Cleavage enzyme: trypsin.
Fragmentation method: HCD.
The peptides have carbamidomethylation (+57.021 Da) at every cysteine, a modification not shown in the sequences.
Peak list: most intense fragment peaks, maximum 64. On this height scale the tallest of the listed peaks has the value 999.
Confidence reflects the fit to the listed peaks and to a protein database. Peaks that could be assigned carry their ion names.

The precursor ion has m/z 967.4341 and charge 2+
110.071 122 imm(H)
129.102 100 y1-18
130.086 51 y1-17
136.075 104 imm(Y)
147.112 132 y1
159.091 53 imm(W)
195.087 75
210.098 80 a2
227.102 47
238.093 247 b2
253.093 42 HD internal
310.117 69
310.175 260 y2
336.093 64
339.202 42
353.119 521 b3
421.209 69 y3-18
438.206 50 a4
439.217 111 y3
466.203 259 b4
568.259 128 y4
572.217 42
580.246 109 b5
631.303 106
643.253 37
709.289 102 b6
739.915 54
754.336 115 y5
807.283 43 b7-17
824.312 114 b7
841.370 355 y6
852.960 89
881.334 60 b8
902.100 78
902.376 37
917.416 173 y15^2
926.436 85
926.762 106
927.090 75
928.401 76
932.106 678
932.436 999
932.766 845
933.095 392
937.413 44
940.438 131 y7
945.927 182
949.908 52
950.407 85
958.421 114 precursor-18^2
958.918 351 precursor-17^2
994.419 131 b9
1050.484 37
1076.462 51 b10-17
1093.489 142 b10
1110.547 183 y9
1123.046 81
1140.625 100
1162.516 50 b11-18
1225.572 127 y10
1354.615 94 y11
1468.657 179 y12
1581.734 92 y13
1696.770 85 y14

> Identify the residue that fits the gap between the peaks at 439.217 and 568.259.
Observed difference: 129.042. Matching residue: glutamate (E). Residue mass: 129.043.

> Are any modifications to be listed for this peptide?
Yep: carbamylation on the N-terminus.

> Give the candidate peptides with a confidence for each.
[Carbamyl]-GHDLNEDGLVSWEEYK
Conf.: high

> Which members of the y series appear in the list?
y1, y2, y3, y4, y5, y6, y7, y9, y10, y11, y12, y13, y14 and y15.

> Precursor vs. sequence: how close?
From the calculated m/z, 967.4318, an error of +2.4 ppm follows.